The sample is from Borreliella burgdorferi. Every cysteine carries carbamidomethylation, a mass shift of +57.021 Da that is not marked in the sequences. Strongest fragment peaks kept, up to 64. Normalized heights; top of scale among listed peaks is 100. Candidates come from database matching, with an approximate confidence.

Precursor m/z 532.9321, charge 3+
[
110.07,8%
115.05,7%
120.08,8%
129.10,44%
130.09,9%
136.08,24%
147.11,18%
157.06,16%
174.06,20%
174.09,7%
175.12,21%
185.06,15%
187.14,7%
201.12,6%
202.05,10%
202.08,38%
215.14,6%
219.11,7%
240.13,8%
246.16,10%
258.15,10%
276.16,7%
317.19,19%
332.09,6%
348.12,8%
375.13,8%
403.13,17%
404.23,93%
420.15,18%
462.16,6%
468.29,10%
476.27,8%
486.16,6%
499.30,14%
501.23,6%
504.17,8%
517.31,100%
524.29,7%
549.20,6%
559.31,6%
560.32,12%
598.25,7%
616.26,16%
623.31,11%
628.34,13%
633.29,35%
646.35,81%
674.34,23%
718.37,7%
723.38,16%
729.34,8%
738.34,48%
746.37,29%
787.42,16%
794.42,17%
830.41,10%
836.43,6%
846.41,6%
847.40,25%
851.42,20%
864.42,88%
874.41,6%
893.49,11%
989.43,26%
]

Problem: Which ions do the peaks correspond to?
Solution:
y6+: 738.34
y1-H2O+: 129.10
b6+: 633.29
b7+: 746.37
y6-CH4SO+: 674.34
y7+: 851.42
y1+: 147.11
y7-CH4SO+: 787.42
b6-NH3+: 616.26
y5+: 623.31
y2-H2O+: 258.15
y1-NH3+: 130.09
b7-NH3+: 729.34
y4+: 476.27
a7+: 718.37
y2+: 276.16
b5-H2O+: 501.23
y5-CH4SO+: 559.31

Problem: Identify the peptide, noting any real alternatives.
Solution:
1. KSESSNLLDM(ox)SIEK (99%)

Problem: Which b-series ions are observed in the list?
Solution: b6 and b7.